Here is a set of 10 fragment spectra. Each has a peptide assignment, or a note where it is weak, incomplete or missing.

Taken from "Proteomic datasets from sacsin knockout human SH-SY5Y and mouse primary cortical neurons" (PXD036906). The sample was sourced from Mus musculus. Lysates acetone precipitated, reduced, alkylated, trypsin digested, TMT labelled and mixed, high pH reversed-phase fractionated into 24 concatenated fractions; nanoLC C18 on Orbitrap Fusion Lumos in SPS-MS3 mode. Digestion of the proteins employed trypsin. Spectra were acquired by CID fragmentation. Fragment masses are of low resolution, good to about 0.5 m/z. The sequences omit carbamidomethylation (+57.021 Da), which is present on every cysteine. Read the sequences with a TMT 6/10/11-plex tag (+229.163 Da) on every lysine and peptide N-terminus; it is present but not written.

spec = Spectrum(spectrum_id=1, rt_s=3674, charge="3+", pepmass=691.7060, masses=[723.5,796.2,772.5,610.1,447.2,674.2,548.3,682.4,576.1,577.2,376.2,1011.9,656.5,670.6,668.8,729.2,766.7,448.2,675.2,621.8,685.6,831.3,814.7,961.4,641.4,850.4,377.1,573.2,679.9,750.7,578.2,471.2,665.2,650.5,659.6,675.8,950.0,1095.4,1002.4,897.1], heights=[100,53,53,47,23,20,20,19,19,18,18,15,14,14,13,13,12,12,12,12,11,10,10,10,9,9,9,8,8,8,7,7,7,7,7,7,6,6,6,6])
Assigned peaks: y6 = 573.2, y9 = 831.3, b2 = 471.2, b9 = 1095.4, b9++ = 548.3, b10++ = 621.8, b11++ = 650.5, b15++ = 814.7, b16++ = 850.4, b18++ = 950.0, b11-H2O++ = 641.4
Possible peptides:
* QIPSGNLGVFGNSGAAQAR (60%)
Precursor neutral mass: 2072.096 Da

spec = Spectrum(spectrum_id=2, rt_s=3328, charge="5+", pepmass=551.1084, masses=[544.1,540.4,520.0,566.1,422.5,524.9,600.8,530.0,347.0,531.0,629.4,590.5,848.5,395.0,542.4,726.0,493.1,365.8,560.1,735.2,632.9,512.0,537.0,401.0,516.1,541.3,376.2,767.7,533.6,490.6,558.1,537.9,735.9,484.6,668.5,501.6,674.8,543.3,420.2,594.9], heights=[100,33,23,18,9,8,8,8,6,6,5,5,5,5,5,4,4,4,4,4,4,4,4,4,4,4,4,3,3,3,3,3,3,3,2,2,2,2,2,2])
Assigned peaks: y1 = 376.2, b6++ = 422.5, b7++ = 600.8, b12++ = 848.5, y8-H2O++ = 520.0, b3-H2O = 540.4
Possible peptides:
* QEAPSTKGPDPEPTQPGTVK (90%)
Backbone bonds with an ion: 4 of 19; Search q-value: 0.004; Protein's organism: Mus musculus; Precursor neutral mass: 2750.506 Da; Residues the ladder does not order: Q1-T6, G8-E12, P13-V19

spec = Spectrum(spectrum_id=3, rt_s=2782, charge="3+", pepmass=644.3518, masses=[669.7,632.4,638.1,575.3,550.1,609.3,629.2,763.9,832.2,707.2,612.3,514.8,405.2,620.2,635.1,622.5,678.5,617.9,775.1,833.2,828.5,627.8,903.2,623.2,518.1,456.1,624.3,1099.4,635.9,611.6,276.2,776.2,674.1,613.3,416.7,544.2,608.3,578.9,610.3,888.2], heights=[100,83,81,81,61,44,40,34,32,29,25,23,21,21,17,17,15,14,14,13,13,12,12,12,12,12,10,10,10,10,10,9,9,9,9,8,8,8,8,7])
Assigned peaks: y2 = 276.2, y3 = 405.2, y4 = 518.1, y5 = 575.3, y6 = 674.1, y7 = 775.1, y8 = 903.2, y10 = 1099.4, y10++ = 550.1, y12++ = 622.5, b3 = 544.2, b7 = 832.2, b7++ = 416.7, b9++ = 514.8, b10++ = 578.9, b11++ = 629.2, b12++ = 678.5, b13++ = 707.2, b14++ = 763.9, b15++ = 828.5, b8-H2O++ = 456.1, b11-H2O++ = 620.2, b12-H2O++ = 669.7, parent-H2O+++ = 638.1, b7 M+1 = 833.2
Possible peptides:
* QSVGSGSPVQTVGLETR (99%)
Backbone bonds with an ion: 10 of 16; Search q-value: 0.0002; Protein's organism: Mus musculus; Precursor neutral mass: 1930.034 Da; Residues the ladder does not order: Q1-V3, G4-S5, G6-S7, P8-V9, T16-R17

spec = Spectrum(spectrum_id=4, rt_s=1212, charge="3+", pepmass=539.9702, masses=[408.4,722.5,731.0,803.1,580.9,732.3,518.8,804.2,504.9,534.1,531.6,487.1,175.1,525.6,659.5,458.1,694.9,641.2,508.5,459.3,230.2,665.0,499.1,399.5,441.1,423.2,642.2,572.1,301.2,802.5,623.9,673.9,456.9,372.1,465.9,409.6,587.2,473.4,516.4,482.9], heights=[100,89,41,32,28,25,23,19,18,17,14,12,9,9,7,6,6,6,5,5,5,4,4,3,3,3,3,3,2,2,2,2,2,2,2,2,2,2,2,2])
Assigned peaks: y1 = 175.1, y4 = 458.1, y5++ = 408.4, y9++ = 623.9, y10++ = 659.5, b1 = 301.2, b6 = 803.1, b7++ = 580.9, b9++ = 665.0, b10++ = 722.5, parent-H2O+++ = 534.1, b6 M+1 = 804.2
Possible peptides:
* AASQTDKPADR (99%)
Backbone bonds with an ion: 6 of 10; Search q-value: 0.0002; Protein's organism: Mus musculus; Precursor neutral mass: 1616.889 Da; Residues the ladder does not order: S3-D6, P8-A9

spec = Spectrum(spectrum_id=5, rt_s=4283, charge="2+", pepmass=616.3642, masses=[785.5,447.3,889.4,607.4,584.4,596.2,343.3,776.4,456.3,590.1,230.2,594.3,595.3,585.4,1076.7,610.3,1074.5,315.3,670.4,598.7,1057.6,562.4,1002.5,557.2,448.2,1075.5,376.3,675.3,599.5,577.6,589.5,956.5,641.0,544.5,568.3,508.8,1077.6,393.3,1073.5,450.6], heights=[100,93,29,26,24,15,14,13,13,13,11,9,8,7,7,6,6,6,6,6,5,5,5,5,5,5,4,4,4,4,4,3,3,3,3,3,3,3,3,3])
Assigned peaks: y5 = 447.3, y6 = 562.4, y7 = 675.3, y8 = 776.4, y9 = 889.4, b1 = 343.3, b2 = 456.3, b3 = 557.2, b4 = 670.4, b5 = 785.5, b8 = 956.5, b9 = 1057.6, parent-H2O++ = 607.4, y5 M+1 = 448.2
Possible peptides:
* ILTIDGGGTR (99%)
Backbone bonds with an ion: 7 of 9; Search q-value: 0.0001; Protein's organism: Mus musculus; Precursor neutral mass: 1230.714 Da; Residues the ladder does not order: none

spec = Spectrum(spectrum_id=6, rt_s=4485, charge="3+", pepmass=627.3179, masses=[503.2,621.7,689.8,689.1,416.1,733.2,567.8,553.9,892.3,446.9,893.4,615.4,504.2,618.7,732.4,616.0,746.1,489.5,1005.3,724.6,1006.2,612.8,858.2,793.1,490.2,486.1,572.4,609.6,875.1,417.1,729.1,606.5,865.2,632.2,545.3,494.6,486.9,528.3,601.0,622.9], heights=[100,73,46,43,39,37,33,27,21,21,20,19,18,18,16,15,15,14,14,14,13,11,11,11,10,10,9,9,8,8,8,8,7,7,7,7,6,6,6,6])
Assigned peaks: y4 = 416.1, y5 = 503.2, y6 = 632.2, y7 = 746.1, y8 = 875.1, y9++ = 494.6, b2 = 545.3, b4 = 793.1, b5 = 892.3, b6 = 1005.3, b7++ = 567.8, b9++ = 689.8, b10++ = 733.2, y4 M+1 = 417.1, y5 M+1 = 504.2
Possible peptides:
* EWTFVIENESPSGR (99%)
Backbone bonds with an ion: 8 of 13; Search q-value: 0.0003; Protein's organism: Mus musculus; Precursor neutral mass: 1878.932 Da; Residues the ladder does not order: E1-W2, T3-F4, P11-R14

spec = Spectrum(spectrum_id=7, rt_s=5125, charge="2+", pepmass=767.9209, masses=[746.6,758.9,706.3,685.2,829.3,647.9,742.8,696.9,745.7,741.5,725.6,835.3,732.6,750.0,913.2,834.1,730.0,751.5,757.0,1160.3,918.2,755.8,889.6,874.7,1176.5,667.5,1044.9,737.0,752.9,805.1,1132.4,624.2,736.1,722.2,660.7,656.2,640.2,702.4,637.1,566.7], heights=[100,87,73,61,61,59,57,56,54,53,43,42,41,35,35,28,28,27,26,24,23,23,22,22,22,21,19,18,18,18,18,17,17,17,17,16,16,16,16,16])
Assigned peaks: y6 = 730.0, y7 = 829.3, y10 = 1176.5, b4 = 706.3, b5 = 805.1, b6 = 918.2, b8 = 1160.3, parent-H2O++ = 758.9
Possible peptides:
* ETMDVLLEISR (98%)
Backbone bonds with an ion: 5 of 10; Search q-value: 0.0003; Protein's organism: Mus musculus; Precursor neutral mass: 1533.827 Da; Residues the ladder does not order: T2-D4, L7-E8, I9-R11

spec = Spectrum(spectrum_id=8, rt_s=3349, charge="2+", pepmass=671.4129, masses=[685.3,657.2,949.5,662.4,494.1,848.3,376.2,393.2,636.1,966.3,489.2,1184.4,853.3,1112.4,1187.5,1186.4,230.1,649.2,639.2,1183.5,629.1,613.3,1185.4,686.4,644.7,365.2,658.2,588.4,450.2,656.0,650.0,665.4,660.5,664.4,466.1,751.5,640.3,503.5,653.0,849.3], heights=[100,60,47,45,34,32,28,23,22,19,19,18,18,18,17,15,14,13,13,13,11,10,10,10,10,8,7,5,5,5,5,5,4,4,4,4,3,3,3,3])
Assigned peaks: y1 = 376.2, y2 = 489.2, y3 = 588.4, y4 = 685.3, y5 = 848.3, y6 = 949.5, b1 = 393.2, b2 = 494.1, b3 = 657.2, b5 = 853.3, b6 = 966.3, b3-H2O = 639.2, a1 = 365.2, a2 = 466.1, a3 = 629.1, parent-H2O++ = 662.4, b3-H2O M+1 = 640.3, b3 M+1 = 658.2, y4 M+1 = 686.4, y5 M+1 = 849.3
Possible peptides:
* YTYPVLK (99%)
Backbone bonds with an ion: 6 of 6; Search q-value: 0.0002; Protein's organism: Mus musculus; Precursor neutral mass: 1340.811 Da; Residues the ladder does not order: none

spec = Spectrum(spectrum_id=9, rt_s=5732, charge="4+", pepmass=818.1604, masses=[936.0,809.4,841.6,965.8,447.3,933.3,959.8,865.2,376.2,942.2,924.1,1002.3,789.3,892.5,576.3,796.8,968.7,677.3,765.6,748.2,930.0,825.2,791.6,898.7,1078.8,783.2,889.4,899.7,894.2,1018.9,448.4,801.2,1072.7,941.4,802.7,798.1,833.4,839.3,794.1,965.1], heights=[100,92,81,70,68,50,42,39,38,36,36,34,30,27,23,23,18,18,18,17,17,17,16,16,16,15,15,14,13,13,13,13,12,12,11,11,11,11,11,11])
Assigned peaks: y1 = 376.2, y2 = 447.3, y3 = 576.3, y4 = 677.3, b15++ = 933.3, b16++ = 968.7, b17++ = 1018.9, b15-H2O++ = 924.1, y2 M+1 = 448.4
Possible peptides:
* TVPAT(ph)PPRTGS(ph)PLTVATGNDQAATEAK (40%)
* TVPATPPRTGS(ph)PLT(ph)VATGNDQAATEAK (10%)
* T(ph)VPATPPRTGS(ph)PLTVATGNDQAATEAK (10%)
* TVPAT(ph)PPRTGSPLT(ph)VATGNDQAATEAK (10%)
The doubt is over which residue is modified.
Precursor neutral mass: 3268.612 Da

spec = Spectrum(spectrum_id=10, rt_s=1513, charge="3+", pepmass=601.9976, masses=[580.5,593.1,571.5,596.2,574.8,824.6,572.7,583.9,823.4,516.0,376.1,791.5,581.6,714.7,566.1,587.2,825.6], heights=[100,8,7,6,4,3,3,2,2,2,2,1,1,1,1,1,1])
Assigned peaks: b8++ = 572.7, parent-H2O+++ = 596.2
Possible peptides:
* ETASLRQEM(ox)HK (60%)
Precursor neutral mass: 1802.971 Da